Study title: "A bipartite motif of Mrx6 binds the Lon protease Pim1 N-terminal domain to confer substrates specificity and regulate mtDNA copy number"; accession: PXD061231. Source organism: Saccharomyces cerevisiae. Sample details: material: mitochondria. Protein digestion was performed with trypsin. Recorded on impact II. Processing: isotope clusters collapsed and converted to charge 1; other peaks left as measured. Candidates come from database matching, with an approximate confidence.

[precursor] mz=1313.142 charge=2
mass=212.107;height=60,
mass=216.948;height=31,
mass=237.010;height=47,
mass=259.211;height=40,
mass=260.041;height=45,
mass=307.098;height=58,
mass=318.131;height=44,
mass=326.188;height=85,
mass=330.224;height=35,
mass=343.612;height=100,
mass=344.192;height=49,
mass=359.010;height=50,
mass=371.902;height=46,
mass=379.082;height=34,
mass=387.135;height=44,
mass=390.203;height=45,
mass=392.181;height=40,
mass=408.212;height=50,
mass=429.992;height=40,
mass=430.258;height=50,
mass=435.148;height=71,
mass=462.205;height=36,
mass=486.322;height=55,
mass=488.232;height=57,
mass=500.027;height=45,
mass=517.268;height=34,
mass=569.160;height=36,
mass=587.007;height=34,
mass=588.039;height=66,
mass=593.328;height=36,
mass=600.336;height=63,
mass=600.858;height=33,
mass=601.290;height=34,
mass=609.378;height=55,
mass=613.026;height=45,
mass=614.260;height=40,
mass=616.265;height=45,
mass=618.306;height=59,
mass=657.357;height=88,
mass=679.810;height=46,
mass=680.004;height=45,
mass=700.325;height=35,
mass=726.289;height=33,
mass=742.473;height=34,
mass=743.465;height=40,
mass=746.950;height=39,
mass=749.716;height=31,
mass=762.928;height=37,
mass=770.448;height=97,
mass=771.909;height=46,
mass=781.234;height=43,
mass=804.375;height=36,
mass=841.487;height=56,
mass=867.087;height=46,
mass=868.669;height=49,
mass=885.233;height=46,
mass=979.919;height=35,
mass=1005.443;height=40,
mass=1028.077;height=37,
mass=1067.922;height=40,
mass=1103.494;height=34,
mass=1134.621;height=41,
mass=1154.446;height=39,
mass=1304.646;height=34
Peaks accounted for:
ion	m/z
b(5)	600.34
y(5)-NH3	601.29
y(5)	618.31
b(6)	657.36
b(7)	770.45
y(6)	804.38
b(8)	841.49
precursor-NH3^2	1304.65
Candidates:
- LPLFEGLAYGASSTEADVWNIDEK | fairly high, 90%
Modified residues: none | Formula: C119H177N27O40 | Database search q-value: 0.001 | Organism: Saccharomyces cerevisiae | Neutral mass: 2624.269 Da